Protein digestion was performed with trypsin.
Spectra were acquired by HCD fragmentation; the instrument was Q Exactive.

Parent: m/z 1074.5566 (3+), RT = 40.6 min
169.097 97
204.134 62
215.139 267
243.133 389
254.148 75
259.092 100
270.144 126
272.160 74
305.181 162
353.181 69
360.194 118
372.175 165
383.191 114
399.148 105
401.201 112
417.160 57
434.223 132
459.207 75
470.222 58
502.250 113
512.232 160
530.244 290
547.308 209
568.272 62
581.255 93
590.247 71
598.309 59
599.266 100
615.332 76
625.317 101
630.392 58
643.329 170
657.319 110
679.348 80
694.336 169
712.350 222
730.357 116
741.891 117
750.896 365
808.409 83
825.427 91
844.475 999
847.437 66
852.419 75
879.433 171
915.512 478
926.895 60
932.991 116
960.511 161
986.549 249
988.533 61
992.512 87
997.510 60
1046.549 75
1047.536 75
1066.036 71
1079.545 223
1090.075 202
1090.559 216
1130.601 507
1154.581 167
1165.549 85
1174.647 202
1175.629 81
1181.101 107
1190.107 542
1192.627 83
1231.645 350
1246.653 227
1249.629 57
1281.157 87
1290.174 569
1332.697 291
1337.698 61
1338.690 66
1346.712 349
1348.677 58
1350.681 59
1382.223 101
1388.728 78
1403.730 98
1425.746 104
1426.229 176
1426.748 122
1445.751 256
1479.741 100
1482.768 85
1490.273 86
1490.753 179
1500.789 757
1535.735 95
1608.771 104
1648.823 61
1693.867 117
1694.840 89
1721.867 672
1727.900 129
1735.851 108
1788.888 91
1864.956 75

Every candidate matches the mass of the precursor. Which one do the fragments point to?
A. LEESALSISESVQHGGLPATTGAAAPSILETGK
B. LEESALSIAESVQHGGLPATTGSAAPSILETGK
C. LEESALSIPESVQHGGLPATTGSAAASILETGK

Final answer: B, LEESALSIAESVQHGGLPATTGSAAPSILETGK.

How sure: confident
Annotation: 844.475 = y8, 1500.789 = y16, 1721.867 = b17, 1290.174 = y27++, 1190.107 = y25++, 1130.601 = y12, 915.512 = y9, 243.133 = b2, 750.896 = y16++, 1231.645 = y13, 1346.712 = y28++, 1332.697 = y14, 530.244 = b5, 215.139 = a2, 986.549 = y10, 1246.653 = y26++, 712.350 = b7-H2O, 547.308 = y5, 1090.075 = y23++, 643.329 = b6, 1154.581 = y24++, 372.175 = b3, 305.181 = y3, 512.232 = b5-H2O, 434.223 = y4, 1727.900 = y19, 270.144 = int PAT, 741.891 = y16-H2O++, 1693.867 = a17, 932.991 = y20++, 730.357 = b7, 502.250 = a5, 401.201 = int ESAL, 1608.771 = b16, 1425.746 = y30++, 625.317 = b6-H2O, 1382.223 = y29++, 259.092 = int EE, 1403.730 = y15, 169.097 = int PA, 825.427 = b8-H2O, 1281.157 = y27-H2O++, 1490.273 = y31++, 1482.768 = y16-H2O, 615.332 = a6, 459.207 = b4, 1864.956 = y20, 254.148 = int SAL-H2O, 272.160 = int SAL, 1066.036 = b22-H2O++, 204.134 = y2, 1337.698 = y28-H2O++, 417.160 = int EESA